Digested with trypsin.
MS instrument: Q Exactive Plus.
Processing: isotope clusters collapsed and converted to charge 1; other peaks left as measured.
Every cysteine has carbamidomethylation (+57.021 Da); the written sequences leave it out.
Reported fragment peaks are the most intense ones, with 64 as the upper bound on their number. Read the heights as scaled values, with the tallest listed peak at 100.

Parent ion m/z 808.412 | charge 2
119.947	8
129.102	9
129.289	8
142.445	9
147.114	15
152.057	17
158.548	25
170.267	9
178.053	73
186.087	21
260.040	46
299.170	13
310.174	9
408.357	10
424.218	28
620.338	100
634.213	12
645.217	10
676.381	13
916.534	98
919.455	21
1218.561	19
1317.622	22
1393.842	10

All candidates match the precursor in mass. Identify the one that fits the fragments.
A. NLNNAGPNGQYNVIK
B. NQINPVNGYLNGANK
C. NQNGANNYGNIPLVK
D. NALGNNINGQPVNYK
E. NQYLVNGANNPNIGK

Candidate D. For the b and y ions, the match counts are 1 for A, 1 for B, 1 for C, 7 for D and 1 for E.

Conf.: near certain, 99%
Peaks accounted for:
147.114	y(1) +K
310.174	y(2) +Y
424.218	y(3) +N
620.338	y(5) +PV
919.455	y(8) +NGQ
186.087	b(2) +NA
299.170	b(3) +L
129.102	y(1)-H2O